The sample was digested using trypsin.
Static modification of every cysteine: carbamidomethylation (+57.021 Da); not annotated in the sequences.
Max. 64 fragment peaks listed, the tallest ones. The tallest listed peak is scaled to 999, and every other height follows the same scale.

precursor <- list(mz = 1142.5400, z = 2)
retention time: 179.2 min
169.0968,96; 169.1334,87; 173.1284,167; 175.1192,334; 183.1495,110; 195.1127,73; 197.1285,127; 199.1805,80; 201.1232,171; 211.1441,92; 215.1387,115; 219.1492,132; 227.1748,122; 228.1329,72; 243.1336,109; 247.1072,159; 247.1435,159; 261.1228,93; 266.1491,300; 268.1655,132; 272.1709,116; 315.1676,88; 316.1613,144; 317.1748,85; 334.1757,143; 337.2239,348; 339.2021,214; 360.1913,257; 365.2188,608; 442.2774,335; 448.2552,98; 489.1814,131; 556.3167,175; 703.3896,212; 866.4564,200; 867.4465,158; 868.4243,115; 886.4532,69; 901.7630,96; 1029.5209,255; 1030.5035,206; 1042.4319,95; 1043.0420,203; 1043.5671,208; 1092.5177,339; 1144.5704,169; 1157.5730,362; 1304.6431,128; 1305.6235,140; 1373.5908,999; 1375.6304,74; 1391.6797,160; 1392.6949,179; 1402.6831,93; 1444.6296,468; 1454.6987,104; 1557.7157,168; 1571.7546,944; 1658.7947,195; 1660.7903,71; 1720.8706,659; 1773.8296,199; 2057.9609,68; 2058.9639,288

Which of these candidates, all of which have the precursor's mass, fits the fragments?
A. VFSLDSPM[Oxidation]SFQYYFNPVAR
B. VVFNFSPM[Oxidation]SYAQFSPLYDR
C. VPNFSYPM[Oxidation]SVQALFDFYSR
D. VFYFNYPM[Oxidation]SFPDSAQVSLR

Choose A, VFSLDSPM[Oxidation]SFQYYFNPVAR. Matched b and y fragment ions: 11 for A, 1 for B, 2 for C and 2 for D.

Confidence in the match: high, 99%
Marked peaks:
| m/z | ion |
|---|---|
| 175.1192 | y1 |
| 219.1492 | a2 |
| 247.1435 | b2 |
| 268.1655 | int(PVA) |
| 316.1613 | b3-H2O |
| 334.1757 | b3 |
| 442.2774 | y4 |
| 556.3167 | y5 |
| 703.3896 | y6 |
| 866.4564 | y7 |
| 1029.5209 | y8 |
| 1157.5730 | y9 |
| 1304.6431 | y10 |
| 1391.6797 | y11 |
| 1392.6949 | y11 iso1 |
| 1658.7947 | y14-CH4SO |
| 1773.8296 | y15-CH4SO |